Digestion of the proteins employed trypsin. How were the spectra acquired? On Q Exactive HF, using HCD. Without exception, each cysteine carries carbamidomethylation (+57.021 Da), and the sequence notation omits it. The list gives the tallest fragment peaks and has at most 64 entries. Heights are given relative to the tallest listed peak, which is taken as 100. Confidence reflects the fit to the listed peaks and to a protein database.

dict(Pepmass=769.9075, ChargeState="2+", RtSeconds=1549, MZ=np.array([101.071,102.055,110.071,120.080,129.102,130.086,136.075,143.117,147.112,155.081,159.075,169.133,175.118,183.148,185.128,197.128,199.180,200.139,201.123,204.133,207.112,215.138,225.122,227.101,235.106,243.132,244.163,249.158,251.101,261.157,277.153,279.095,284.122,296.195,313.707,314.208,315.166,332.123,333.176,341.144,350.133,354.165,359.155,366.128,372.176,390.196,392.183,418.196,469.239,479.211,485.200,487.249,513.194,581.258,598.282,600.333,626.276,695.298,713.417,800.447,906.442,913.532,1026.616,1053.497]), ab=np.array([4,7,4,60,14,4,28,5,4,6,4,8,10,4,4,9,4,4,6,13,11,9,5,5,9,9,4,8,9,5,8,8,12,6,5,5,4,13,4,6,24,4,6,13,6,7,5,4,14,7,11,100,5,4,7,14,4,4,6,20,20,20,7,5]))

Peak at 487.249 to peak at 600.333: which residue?
The step is 113.084; leucine or isoleucine (L/I) has residue mass 113.084 and matches it.

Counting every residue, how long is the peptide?
The peptide is 14 residues long.

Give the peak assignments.
102.055: imm E, 120.080: imm F, 129.102: y1-H2O, 130.086: y1-NH3, 136.075: imm Y, 147.112: y1, 155.081: internal PG, 201.123: internal LS, 204.133: y2, 207.112: a2, 235.106: b2, 249.158: internal YL-CO, 251.101: internal DY-CO, 277.153: internal YL, 279.095: internal DY, 284.122: internal PGE, 296.195: internal LLS-H2O, 314.208: internal LLS, 315.166: y3-H2O, 332.123: b3-H2O, 333.176: y3, 341.144: internal PGEG, 350.133: b3, 366.128: internal SDY, 390.196: y4, 392.183: internal DYL, 469.239: y5-H2O, 479.211: internal SDYL, 485.200: a4, 487.249: y5, 513.194: b4, 598.282: a5, 600.333: y6, 626.276: b5, 713.417: y7, 800.447: y8, 913.532: y9, 1026.616: y10

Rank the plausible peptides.
FSDYLLSLLPGEGK (prob. 0.99)

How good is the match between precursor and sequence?
Computed m/z 769.9087, giving -1.5 ppm error.

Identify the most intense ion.
The identity of the m/z 487.249 peak is y5: the last 5 residues (PGEGK), charge 1+.

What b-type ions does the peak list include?
b2, b3, b4 and b5.